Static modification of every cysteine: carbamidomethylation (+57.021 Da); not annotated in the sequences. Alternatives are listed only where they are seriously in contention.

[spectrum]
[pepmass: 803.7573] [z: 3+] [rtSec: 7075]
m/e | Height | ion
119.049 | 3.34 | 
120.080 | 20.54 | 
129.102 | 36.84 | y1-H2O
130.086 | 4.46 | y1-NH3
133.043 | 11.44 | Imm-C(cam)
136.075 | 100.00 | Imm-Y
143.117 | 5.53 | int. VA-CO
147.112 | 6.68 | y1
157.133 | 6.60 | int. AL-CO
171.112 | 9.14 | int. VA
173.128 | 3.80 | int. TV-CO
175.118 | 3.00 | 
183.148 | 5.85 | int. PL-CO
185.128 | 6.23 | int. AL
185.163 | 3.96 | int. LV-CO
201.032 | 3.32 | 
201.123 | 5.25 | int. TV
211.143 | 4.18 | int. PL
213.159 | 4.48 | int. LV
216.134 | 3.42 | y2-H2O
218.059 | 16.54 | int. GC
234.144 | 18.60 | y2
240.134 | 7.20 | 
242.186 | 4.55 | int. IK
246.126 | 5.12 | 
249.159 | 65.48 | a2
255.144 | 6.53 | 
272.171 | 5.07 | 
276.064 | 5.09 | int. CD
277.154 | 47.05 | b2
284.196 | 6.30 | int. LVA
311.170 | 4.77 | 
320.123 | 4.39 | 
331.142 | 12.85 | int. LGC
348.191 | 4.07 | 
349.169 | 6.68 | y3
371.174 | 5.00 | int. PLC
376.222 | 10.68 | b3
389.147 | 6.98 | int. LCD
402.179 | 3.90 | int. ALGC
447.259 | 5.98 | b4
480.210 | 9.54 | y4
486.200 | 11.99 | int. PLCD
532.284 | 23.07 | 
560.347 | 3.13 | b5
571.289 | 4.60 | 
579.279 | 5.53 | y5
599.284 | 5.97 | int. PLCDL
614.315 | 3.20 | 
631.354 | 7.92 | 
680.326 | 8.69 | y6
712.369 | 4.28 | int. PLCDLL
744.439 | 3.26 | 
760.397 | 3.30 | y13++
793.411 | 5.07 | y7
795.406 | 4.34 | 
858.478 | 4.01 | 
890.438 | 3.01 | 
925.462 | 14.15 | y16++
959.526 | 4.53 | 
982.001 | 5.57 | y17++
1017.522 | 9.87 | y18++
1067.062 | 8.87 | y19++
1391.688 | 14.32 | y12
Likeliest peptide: YLVALGCIKPLCDLLTVMDSK (99%)
Chemical formula: C107H181N25O31S3
Mass error: -0.7 ppm
Share of listed intensity explained: 81%
Cleavages seen: 13 of 20
Source protein: Importin subunit alpha-6 (KPNA5, O15131)
Position in protein: 419-439
Taxon: Homo sapiens
Observed mass: 2408.250 Da
Apparently also in the isolation window: FDGALNVDLTEFQTNLVPYPR, 3+, precursor 803.74. Ions: y1 175.12, y2 272.17, b3 320.12, y4 532.28, y5 631.35, y6 744.44, y7 858.48, y8 959.53

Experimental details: The sample analysed here came from Homo sapiens. Protease for the digest: trypsin. Note that the data were acquired on Q Exactive with HCD fragmentation.